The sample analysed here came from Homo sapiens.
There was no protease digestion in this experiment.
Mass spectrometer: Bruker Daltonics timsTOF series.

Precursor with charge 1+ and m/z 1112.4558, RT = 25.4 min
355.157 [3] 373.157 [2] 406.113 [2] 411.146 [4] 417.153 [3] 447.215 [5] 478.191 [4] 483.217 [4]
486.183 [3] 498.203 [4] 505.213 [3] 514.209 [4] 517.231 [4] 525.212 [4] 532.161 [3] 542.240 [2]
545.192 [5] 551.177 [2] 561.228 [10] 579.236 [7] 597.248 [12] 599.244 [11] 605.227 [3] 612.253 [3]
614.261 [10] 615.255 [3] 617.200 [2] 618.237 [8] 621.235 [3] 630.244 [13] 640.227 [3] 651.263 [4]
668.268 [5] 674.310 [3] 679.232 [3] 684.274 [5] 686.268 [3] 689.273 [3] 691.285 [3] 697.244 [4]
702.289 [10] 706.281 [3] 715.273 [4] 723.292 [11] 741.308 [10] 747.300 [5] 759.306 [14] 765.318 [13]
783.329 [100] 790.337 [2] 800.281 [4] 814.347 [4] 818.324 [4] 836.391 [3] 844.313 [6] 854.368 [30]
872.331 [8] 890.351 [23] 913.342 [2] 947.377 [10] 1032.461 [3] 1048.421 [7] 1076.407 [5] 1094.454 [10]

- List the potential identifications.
  EEAPSTSGMGF
Confidence in the match: very high, 99%

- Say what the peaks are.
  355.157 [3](unknown) 373.157 [2](unknown) 406.113 [2](unknown) 411.146 [4](unknown) 417.153 [3](unknown) 447.215 [5](unknown) 478.191 [4](unknown) 483.217 [4](unknown)
486.183 [3](unknown) 498.203 [4](y5) 505.213 [3](unknown) 514.209 [4](b5) 517.231 [4](unknown) 525.212 [4](unknown) 532.161 [3](unknown) 542.240 [2](unknown)
545.192 [5](unknown) 551.177 [2](unknown) 561.228 [10](int. PSTSGM) 579.236 [7](unknown) 597.248 [12](b6-18) 599.244 [11](y6) 605.227 [3](unknown) 612.253 [3](unknown)
614.261 [10](unknown) 615.255 [3](b6) 617.200 [2](unknown) 618.237 [8](unknown) 621.235 [3](unknown) 630.244 [13](unknown) 640.227 [3](unknown) 651.263 [4](unknown)
668.268 [5](y7-18) 674.310 [3](unknown) 679.232 [3](unknown) 684.274 [5](b7-18) 686.268 [3](y7) 689.273 [3](unknown) 691.285 [3](unknown) 697.244 [4](unknown)
702.289 [10](b7) 706.281 [3](unknown) 715.273 [4](unknown) 723.292 [11](unknown) 741.308 [10](b8-18) 747.300 [5](unknown) 759.306 [14](b8) 765.318 [13](y8-18)
783.329 [100](y8) 790.337 [2](unknown) 800.281 [4](unknown) 814.347 [4](unknown) 818.324 [4](unknown) 836.391 [3](unknown) 844.313 [6](unknown) 854.368 [30](y9)
872.331 [8](b9-18) 890.351 [23](b9) 913.342 [2](unknown) 947.377 [10](b10) 1032.461 [3](unknown) 1048.421 [7](unknown) 1076.407 [5](unknown) 1094.454 [10](precursor-18)

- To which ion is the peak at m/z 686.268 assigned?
  The signal at m/z 686.268 corresponds to y7, namely the last 7 residues (STSGMGF), charge 1+.

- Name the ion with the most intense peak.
  m/z: 783.329 | Ion: y8 | Description: the last 8 residues (PSTSGMGF), charge 1+

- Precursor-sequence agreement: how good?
  We calculate m/z 1112.4565, so the error is -0.6 ppm.